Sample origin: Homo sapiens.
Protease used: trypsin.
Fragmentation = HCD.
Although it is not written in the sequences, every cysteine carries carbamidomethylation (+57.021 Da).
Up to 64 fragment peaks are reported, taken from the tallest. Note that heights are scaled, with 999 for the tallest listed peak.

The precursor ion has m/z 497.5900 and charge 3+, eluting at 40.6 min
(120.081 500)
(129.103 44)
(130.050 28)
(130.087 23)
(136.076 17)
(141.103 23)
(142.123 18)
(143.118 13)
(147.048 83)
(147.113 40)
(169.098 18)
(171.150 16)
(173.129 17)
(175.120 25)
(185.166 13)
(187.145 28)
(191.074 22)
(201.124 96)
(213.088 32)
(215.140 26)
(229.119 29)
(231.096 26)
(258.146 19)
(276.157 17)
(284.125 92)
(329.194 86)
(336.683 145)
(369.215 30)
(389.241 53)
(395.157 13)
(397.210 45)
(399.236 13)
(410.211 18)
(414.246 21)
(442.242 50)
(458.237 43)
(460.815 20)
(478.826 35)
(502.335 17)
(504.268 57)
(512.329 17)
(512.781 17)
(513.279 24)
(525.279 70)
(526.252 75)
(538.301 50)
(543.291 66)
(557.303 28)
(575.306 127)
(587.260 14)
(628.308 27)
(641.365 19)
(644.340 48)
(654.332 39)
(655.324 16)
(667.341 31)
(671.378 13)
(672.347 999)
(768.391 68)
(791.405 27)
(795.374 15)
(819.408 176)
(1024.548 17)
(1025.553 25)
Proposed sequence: DRGLTEFPADLQ[Deamidated]K
How sure: 99%
Next best: nothing close
Mods: deamidation on Q12 | Chemical formula: C65H103N17O23 | Calculated monoisotopic mass: 1489.7413 Da | Precursor error: +4.6 ppm | Explained intensity: 48% | Protein match: Leucine-rich repeat-containing protein 57 (LRRC57, Q8N9N7) | Protein's organism: Homo sapiens
What each peak is:
ion	m/z
y1	147.113
y2	276.157
y3	389.241
y4	504.268
y5	575.306
y6++	336.683
b4	442.242
b5	543.291
b7	819.408
y1-H2O	129.103
y1-NH3	130.087
y2-H2O	258.146
b5-H2O	525.279
a4	414.246
a7	791.405
int. PA-CO	141.103
int. PA	169.098
int. LT-CO	187.145
int. DL-CO	201.124
int. LT	215.140
int. DL	229.119
int. PAD	284.125
int. PADL	397.210
int. PADLQ[Deamidated]	526.252
immonium F	120.081